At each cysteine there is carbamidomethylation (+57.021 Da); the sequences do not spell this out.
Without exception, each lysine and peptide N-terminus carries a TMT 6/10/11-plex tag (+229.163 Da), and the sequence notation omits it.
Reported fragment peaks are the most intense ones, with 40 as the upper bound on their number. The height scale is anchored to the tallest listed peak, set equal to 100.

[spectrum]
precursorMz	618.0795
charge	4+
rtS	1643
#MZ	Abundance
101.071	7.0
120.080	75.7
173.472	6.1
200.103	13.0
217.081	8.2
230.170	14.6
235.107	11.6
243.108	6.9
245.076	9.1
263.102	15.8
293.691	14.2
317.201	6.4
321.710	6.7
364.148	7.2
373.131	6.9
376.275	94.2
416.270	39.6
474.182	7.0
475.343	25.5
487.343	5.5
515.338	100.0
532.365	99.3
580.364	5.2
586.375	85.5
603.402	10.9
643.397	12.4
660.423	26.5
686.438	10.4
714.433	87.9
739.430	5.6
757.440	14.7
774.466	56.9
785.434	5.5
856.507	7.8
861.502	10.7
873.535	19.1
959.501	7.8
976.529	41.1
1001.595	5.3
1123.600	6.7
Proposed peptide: SVVAQFDFTDEQVNQGVK
Estimated probability: 0.99
Modified residues: only the fixed ones
Chemical formula: C104[13C]8H175N25[15N]2O35
Calculated monoisotopic mass: 2468.2953 Da
Intensity explained: 94%
Bond coverage: 15 of 17
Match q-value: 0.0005
Protein's organism: Chaetomium thermophilum
Observed mass: 2468.289 Da
Residues the ladder does not order: T9-E11
Peak labels: 101.071 -> imm Q, 120.080 -> imm F, 200.103 -> internal-AQ, 217.081 -> internal-TD, 230.170 -> whole tag, 235.107 -> internal-FD-28, 243.108 -> internal-NQ, 245.076 -> internal-DE, 263.102 -> internal-FD, 317.201 -> b_1, 364.148 -> internal-DFT, 376.275 -> y_1, 416.270 -> b_2, 474.182 -> internal-TDEQ, 475.343 -> y_2, 487.343 -> a_3, 515.338 -> b_3, 532.365 -> y_3, 586.375 -> b_4, 643.397 -> y_4-17, 660.423 -> y_4, 686.438 -> a_5, 714.433 -> b_5, 757.440 -> y_5-17, 774.466 -> y_5, 856.507 -> y_6-17, 861.502 -> b_6, 873.535 -> y_6, 959.501 -> b_7-17, 976.529 -> b_7, 1001.595 -> y_7, 1123.600 -> b_8

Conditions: The sample was obtained from Thermochaetoides thermophila. Sample details: strain: CGMCC 3.17990; material: mycelium; medium: CCM medium; time: 3 days growth; temperature: 30, 50 and 55 °C mixed in one TMT set; fraction: 16. Proteins were proteolysed with trypsin. Instrument and fragmentation method: Q Exactive Plus, HCD.